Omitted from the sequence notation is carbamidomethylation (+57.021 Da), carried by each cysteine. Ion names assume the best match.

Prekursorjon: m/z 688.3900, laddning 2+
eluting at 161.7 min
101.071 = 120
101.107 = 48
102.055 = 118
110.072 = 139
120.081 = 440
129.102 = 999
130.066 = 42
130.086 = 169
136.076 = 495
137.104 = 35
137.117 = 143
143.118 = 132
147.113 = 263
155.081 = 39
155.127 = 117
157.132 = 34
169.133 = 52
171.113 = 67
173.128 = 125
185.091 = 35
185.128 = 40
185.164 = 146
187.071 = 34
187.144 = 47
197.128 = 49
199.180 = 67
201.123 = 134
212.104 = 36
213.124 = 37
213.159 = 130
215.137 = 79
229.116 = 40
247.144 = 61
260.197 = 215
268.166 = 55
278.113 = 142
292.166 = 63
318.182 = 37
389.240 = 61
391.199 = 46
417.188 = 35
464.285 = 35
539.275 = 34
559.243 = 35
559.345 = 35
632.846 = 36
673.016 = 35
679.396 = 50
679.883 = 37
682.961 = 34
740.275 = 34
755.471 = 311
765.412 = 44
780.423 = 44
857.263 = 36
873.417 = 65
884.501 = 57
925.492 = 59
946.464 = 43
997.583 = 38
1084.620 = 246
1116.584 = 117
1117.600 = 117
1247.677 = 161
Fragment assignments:
m/z 147.113: y1
m/z 260.197: y2
m/z 389.240: y3
m/z 559.345: y5
m/z 755.471: y7
m/z 884.501: y8
m/z 997.583: y9
m/z 1084.620: y10
m/z 1247.677: y11
m/z 292.166: b2
m/z 1116.584: b10
m/z 129.102: y1-18
m/z 130.086: y1-17
m/z 101.107: a1
m/z 679.396: prec-18^2
m/z 679.883: prec-17^2
m/z 268.166: internal-PVA
m/z 102.055: imm. E
m/z 136.076: imm. Y
Top candidate: KYSLEPVAVELK, probability 0.90
Formula: C64H106N14O19; Monoisotopic mass: 1374.7759 Da; Precursor mass error: -7.6 ppm; Protein match: Phosphoglycerate kinase 1 (PGK1, P00558); Protein positions: 75-86; Protein's organism: Homo sapiens; Observed mass: 1374.765 Da; Order not shown by the fragments: P6-V7, A8-V9

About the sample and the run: This sample is of Homo sapiens origin. The sample: material: formalin-fixed paraffin-embedded tumor tissue; clinical group: diffuse large B-cell lymphoma; mixed: patient tumor and super-SILAC cell line standard; extract: tryptic peptides, strong anion exchange fractionation. The method of fragmentation was HCD.